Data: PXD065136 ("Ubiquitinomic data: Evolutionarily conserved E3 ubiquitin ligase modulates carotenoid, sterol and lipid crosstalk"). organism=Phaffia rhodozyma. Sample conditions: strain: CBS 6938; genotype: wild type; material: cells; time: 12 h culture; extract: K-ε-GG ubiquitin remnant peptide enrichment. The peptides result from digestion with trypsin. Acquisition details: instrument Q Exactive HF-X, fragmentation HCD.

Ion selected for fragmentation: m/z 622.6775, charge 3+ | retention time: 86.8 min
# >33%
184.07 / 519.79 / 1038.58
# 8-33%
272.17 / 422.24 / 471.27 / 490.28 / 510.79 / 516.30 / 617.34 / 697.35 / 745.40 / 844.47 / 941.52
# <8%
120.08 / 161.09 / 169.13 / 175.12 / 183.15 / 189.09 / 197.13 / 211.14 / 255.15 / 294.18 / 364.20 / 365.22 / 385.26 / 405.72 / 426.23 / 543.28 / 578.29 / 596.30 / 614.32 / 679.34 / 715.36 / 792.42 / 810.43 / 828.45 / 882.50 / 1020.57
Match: TSSGPLATLPPVQTMLPR
Confidence: 0.99
Other possibilities: none close
Modifications: none; Formula: C82H140N22O25S; Monoisotopic mass: 1865.0081 Da; Mass error: +1.4 ppm; Share of listed intensity explained: 82%; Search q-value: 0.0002; Source protein: Ribosome biogenesis regulatory protein (A0A0F7SEJ5); Species: Phaffia rhodozyma; Observed mass: 1865.011 Da; Order taken from the database: T1-S2, S3-L6
Interpreted peaks: 175.12: y1+; 272.17: y2+; 385.26: y3+; 516.30: y4+; 617.34: y5+; 745.40: y6+; 844.47: y7+; 941.52: y8+; 471.27: y8++; 1038.58: y9+; 519.79: y9++; 189.09: b2+; 543.28: b6+; 614.32: b7+; 715.36: b8+; 828.45: b9+; 255.15: y2-NH3+; 364.20: y6-H2O++; 1020.57: y9-H2O+; 510.79: y9-H2O++; 596.30: b7-H2O+; 697.35: b8-H2O+; 810.43: b9-H2O+; 161.09: a2+; 169.13: int. PV-CO; 183.15: int. PL-CO; 197.13: int. PV; 211.14: int. PL; 294.18: int. PPV; 422.24: int. PPVQ; 426.23: int. PVQT